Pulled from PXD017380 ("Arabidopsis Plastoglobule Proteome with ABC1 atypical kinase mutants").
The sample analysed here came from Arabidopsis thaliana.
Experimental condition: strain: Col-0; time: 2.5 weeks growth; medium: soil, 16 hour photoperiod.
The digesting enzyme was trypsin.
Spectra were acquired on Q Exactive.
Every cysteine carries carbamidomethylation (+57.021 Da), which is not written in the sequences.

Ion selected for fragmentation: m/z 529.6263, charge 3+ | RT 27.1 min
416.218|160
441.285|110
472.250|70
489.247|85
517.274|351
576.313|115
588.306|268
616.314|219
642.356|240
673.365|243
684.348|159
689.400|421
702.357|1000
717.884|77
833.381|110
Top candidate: TFKAQIPVNATSPGR
Probability: 90%
Not ruled out: none
PTMs: none
Mass error: -0.4 ppm
Explained intensity: 71%
Backbone bonds with an ion: 6 of 14
Source protein: Probable plastid-lipid-associated protein 10, chloroplastic (PAP10, Q8W4F1)
Taxon: Arabidopsis thaliana
Observed mass: 1585.857 Da
Order not fixed by the main ion series: T1-Q5, P7-V8, S12-R15
Peak identities:
416.218: y4
517.274: y5
588.306: y6
702.357: y7
576.313: b5
689.400: b6
684.348: y7-H2O
441.285: int KAQI